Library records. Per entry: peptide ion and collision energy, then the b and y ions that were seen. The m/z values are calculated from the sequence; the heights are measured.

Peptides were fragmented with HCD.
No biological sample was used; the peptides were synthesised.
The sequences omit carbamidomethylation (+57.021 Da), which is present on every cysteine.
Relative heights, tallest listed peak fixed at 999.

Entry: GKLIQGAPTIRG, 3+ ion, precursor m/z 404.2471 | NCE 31
671.383;60 [y7]
668.409;30 [b7]
614.362;10 [y6]
597.372;100 [b6]
543.325;999 [y5]
540.350;50 [b5]
446.272;250 [y4]
412.292;40 [b4]
345.224;80 [y3]
299.208;30 [b3]
272.166;360 [y5^2]
270.679;20 [b5^2]
186.124;60 [b2]

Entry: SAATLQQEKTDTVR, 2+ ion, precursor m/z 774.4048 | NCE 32
1389.733;50 [y12]
1318.696;190 [y11]
1217.648;470 [y10]
1173.575;130 [b11]
1104.564;999 [y9]
1058.548;50 [b10]
976.506;959 [y8]
957.500;10 [b9]
848.447;619 [y7]
829.405;70 [b8]
730.889;100 [y13^2]
719.405;470 [y6]
700.362;60 [b7]
695.370;559 [y12^2]
687.349;40 [b13^2]
659.852;549 [y11^2]
609.328;350 [y10^2]
591.310;370 [y5]
572.304;70 [b6]
552.786;180 [y9^2]
490.262;170 [y4]
488.757;40 [y8^2]
444.245;160 [b5]
375.235;519 [y3]
331.161;490 [b4]
274.187;70 [y2]
230.114;350 [b3]
175.119;240 [y1]
159.076;310 [b2]

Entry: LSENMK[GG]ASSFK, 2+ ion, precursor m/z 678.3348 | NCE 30
1242.578;310 [y10]
1209.557;20 [b10]
1155.546;340 [y9]
1026.504;709 [y8]
975.456;20 [b8]
912.461;549 [y7]
888.424;60 [b7]
817.387;80 [b6]
781.420;789 [y6]
621.793;659 [y10^2]
605.282;20 [b10^2]
578.277;160 [y9^2]
575.249;100 [b5]
539.282;999 [y5]
513.755;210 [y8^2]
488.232;100 [b8^2]
468.245;589 [y4]
456.734;100 [y7^2]
444.209;100 [b4]
391.214;20 [y6^2]
381.213;330 [y3]
330.166;50 [b3]
294.181;220 [y2]
201.123;370 [b2]
147.113;270 [y1]

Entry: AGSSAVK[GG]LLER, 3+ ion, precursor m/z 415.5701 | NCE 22
942.573;60 [y7]
871.536;120 [y6]
828.457;80 [b8]
772.468;280 [y5]
715.373;150 [b7]
587.333;649 [y10^2]
558.822;509 [y9^2]
530.330;999 [y4]
515.306;200 [y8^2]
473.235;130 [b6]
471.790;220 [y7^2]
436.272;290 [y6^2]
417.246;859 [y3]
386.737;669 [y5^2]
374.167;140 [b5]
358.190;40 [b7^2]
304.162;440 [y2]
303.130;60 [b4]
265.668;50 [y4^2]
216.098;70 [b3]
209.126;40 [y3^2]
175.119;130 [y1]
129.066;220 [b2]